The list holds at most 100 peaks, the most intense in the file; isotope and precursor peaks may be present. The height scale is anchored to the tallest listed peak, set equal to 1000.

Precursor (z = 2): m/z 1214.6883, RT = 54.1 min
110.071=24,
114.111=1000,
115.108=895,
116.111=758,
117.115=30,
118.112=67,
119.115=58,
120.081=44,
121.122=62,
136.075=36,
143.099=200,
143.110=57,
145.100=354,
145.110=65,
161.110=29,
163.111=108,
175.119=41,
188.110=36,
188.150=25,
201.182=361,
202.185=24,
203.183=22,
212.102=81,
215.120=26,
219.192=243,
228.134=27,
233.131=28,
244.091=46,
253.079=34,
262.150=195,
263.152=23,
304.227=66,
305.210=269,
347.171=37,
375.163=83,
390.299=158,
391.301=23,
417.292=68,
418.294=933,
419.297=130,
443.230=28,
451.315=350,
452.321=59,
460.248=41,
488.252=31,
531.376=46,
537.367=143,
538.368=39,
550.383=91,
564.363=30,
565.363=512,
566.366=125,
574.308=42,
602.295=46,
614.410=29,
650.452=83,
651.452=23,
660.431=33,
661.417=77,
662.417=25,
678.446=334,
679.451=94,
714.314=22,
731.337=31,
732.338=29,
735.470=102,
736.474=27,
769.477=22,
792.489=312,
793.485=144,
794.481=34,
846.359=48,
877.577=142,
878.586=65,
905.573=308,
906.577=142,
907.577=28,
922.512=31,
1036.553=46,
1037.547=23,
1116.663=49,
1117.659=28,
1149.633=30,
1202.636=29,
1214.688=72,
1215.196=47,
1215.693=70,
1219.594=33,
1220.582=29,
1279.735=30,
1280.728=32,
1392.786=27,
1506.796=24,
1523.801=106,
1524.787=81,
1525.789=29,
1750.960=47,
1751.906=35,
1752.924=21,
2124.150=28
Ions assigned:
tag reporter 114.111
b1 418.294
tag reporter 115.108
tag reporter 116.111
b2 565.363
y1 451.315
b3 678.446
b5 792.489
b6 905.573
cleaved tag 305.210
a1 390.299
a2 537.367
b6 13C 906.577
a6 877.577
b1 13C 419.297
b2 13C 566.366
y10 1523.801
b4 735.470
b3 13C 679.451
y2 550.383
internal PNY 375.163
a3 650.452
internal PN 212.102
y3-NH3 661.417
p²⁺ 1214.688
p²⁺ 13C2 1215.693
tag reporter 118.112
a6 13C 878.586
tag reporter 121.122
y1 13C 452.321
tag reporter 119.115
b8 1116.663
p²⁺ 13C 1215.196
internal NE 244.091
y6 1036.553
a2 13C 538.368
Imm-Y 136.075
b3-H2O 660.431
b9 13C 1280.728
internal PNYLNE 731.337
y5 922.512
y7 1149.633
b9 1279.735
tag reporter 117.115
internal PNYLNE 13C 732.338
b6 13C2 907.577
b8 13C 1117.659
internal LN 228.134
b4 13C 736.474
y3-NH3 13C 662.417
a1 13C 391.301
a3 13C 651.452
Possible identities:
1) (itraq8)-IFIGGLPNYLNEDQVK(itraq8)	near certain, 99%
Elemental formula: C98[13C]14H178N26[15N]2O31 | Precursor mass error: -0.1 ppm | Matched intensity: 73% | Bond coverage: 12 of 15 | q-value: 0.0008

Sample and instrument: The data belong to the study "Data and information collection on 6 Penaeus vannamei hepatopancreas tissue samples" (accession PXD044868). The origin of the sample is Penaeus vannamei. Sample conditions: material: hepatopancreas; treatment: white spot syndrome virus infection; time: 12 h post infection. Cleaved with trypsin. Run on Q Exactive HF.